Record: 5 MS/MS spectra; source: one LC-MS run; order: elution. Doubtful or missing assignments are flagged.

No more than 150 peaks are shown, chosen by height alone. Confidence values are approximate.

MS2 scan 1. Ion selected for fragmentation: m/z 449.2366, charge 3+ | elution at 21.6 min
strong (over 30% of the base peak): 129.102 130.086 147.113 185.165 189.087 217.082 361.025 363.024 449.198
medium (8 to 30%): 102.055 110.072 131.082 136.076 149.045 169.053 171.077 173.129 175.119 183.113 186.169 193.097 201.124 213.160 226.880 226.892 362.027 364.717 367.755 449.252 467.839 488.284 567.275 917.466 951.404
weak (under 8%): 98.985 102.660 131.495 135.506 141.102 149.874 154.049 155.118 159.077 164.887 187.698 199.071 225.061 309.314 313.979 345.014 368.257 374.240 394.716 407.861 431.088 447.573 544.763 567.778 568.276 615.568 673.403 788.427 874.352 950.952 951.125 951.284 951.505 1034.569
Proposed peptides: {"VLSEEDK[+57.0215]NNIK": 0.65, "VLSEED[+57.0215]KNNIK": 0.05}
Precursor neutral mass: 1344.688 Da
Fragment assignments under the best match:
* 102.055 = E immonium
* 129.102 = y1-18
* 130.086 = y1-17
* 147.113 = y1
* 185.165 = a2
* 186.169 = a2 isotope
* 213.160 = b2
* 374.240 = y3
* 394.716 = y6^2
* 488.284 = y4
* 567.275 = y9^2
* 567.778 = y9^2 isotope
* 568.276 = y9^2 2nd isotope
* 673.403 = y5
* 788.427 = y6
* 917.466 = y7

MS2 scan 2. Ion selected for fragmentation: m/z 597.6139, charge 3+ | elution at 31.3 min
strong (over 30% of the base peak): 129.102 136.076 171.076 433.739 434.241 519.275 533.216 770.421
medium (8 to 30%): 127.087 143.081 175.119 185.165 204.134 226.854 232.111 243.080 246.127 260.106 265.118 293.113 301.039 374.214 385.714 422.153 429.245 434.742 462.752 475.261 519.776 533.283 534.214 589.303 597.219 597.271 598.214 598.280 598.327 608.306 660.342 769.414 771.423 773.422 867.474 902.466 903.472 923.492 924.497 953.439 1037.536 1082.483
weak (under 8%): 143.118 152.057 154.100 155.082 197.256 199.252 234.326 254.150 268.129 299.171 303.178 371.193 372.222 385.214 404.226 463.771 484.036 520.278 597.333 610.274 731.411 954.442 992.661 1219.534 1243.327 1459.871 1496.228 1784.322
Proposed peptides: {"VC[+57.0215]LAQHESNYNTQAR": 0.98}
Mods: carbamidomethylation on C2; Elemental formula: C73H115N25O26S; Bonds covered: 8 of 14; Precursor neutral mass: 1789.820 Da
Fragment assignments:
* 136.076 = Y immonium
* 175.119 = y1
* 232.111 = a2
* 260.106 = b2
* 374.214 = y3
* 475.261 = y4
* 589.303 = y5
* 610.274 = y10^2
* 953.439 = y8
* 954.442 = y8 isotope
* 1082.483 = y9
* 1219.534 = y10

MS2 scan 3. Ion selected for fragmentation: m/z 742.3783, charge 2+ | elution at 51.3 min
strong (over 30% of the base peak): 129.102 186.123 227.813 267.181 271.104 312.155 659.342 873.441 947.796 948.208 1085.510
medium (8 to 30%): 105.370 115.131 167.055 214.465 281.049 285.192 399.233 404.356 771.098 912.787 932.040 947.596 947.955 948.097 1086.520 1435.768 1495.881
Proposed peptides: {"GKVNPDDVGGEALGR": 0.90}
Mods: none; Elemental formula: C61H102N20O23; Bonds covered: 5 of 14; Precursor neutral mass: 1482.742 Da
Fragment assignments:
* 186.123 = b2
* 267.181 = b3-18
* 285.192 = b3
* 399.233 = b4
* 659.342 = y7
* 873.441 = y9
* 1085.510 = y11
* 1086.520 = y11 isotope

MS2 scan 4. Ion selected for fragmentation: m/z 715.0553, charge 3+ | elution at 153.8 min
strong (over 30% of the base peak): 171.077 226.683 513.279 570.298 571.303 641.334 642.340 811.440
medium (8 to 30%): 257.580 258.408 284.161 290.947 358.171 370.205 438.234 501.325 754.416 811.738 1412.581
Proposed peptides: {"GLP[+15.9949]GIAGALGEP[+15.9949]GPLGIAGPP[+15.9949]GAR": 0.35}
Precursor neutral mass: 2142.144 Da
Fragment assignments:
* 171.077 = internal P[+15.9949]G
* 284.161 = b3
* 438.234 = internal P[+15.9949]GPLG
* 513.279 = y5
* 570.298 = y6
* 571.303 = y6 isotope
* 641.334 = y7
* 642.340 = y7 isotope
* 754.416 = y8
* 811.440 = y9

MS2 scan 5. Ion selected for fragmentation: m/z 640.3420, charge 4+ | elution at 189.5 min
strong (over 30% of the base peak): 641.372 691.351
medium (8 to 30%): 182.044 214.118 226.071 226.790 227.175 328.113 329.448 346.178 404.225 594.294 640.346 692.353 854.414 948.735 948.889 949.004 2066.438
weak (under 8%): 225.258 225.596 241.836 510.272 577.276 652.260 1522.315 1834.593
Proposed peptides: {"VNPDDVGGEALGRLLVVYPW[+3.9949]TQR": 0.40}
Precursor neutral mass: 2557.339 Da
Fragment assignments:
* 214.118 = b2
* 227.175 = internal LL
* 328.113 = internal PDD
* 346.178 = y5^2
* 404.225 = y3
* 577.276 = y4-17
* 594.294 = y4
* 691.351 = y5
* 692.353 = y5 isotope
* 854.414 = y6

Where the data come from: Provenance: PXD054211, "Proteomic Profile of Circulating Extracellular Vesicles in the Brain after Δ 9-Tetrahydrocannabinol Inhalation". The sample was taken from Rattus norvegicus. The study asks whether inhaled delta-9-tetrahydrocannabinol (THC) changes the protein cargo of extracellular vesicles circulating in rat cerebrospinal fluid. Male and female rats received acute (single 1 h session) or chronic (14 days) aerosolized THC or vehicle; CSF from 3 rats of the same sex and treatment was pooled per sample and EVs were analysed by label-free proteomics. CSF EVs isolated by size-exclusion columns, lysed in RIPA, chloroform/methanol precipitated, reduced, alkylated, trypsin digested, C18 desalted; nanoLC-MS/MS on Q Exactive HF-X with HCD, label-free quantitation, triplicate injections. Experimental condition: strain: Wistar; material: cerebrospinal fluid extracellular vesicles; extract: size-exclusion EV isolation, RIPA lysis, tryptic digest. Digestion enzyme: trypsin. The spectra were recorded on Q Exactive HF-X.